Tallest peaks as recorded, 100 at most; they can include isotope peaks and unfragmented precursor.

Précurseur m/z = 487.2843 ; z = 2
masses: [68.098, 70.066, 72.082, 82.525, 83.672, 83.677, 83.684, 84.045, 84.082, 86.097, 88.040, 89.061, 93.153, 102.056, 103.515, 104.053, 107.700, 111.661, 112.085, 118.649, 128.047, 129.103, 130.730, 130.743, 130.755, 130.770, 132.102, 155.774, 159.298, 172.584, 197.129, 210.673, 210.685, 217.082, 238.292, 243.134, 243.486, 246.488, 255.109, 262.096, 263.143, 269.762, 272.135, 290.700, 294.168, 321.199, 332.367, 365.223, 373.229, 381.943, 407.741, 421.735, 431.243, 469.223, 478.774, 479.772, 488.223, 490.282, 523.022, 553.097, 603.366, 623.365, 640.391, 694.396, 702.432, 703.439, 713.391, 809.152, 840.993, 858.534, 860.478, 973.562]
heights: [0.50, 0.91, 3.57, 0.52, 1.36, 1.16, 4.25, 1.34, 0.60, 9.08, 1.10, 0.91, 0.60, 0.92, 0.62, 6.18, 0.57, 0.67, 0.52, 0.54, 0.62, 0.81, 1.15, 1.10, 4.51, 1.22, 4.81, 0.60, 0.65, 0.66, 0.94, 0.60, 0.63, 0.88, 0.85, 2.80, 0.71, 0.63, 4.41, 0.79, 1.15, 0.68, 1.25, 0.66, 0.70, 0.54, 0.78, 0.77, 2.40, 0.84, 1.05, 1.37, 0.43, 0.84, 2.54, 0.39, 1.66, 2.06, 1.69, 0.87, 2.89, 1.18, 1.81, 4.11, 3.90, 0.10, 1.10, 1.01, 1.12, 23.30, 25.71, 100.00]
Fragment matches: 72.082: imm V, 86.097: imm L/I, 88.040: a1, 104.053: imm M, 112.085: imm R-NH3, 132.102: y1, 255.109: b2-NH3, 263.143: y2, 272.135: b2, 421.735: b7++, 478.774: precursor-NH3++, 490.282: y4, 603.366: y5, 623.365: b5-NH3, 640.391: b5, 694.396: b6-NH3, 702.432: y6, 703.439: y6 M+1, 858.534: y7, 973.562: precursor
Best candidate: DRVLRAML
Posterior probability: 99%
Not ruled out: n/a
Molecular formula: C41H76N14O11S
Matched intensity: 69%
Cleavages seen: 7 of 7
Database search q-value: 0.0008
Protein: G1/S-specific cyclin-D1 (CCND1, P24385)
Protein positions: 25-32
Observed mass: 972.554 Da

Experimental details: This sample is of Homo sapiens origin. The sample: material: leukemic blasts; clinical group: acute myeloid leukemia; extract: MHC class I peptides. Sample preparation did not include digestion with a protease. Data were collected on Q Exactive HF.